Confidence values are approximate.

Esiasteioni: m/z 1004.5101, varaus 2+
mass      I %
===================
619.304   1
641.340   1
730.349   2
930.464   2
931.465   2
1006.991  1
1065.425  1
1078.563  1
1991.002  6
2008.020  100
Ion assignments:
  1078.56 y(9)
  730.35 b(7)
  930.46 b(9) +SL
  931.47 b(17) 2+
  619.30 b(12)-NH3 2+
  2008.02 parent
Match: GVSTTFHSLPNLNHELNK
Estimated confidence: 60%
Other possibilities: none in contention
Observed mass: 2007.006 Da

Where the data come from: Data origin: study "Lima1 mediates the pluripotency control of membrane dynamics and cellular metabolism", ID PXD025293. Derived from Mus musculus. Conditions of this sample: treatment: proximity-dependent biotinylation of Lima1 interactors; extract: anti-biotin antibody enrichment of biotinylated peptides. The digesting enzyme was trypsin. Run on timsTOF Pro. Note that fragments of known charge are reported as if singly charged.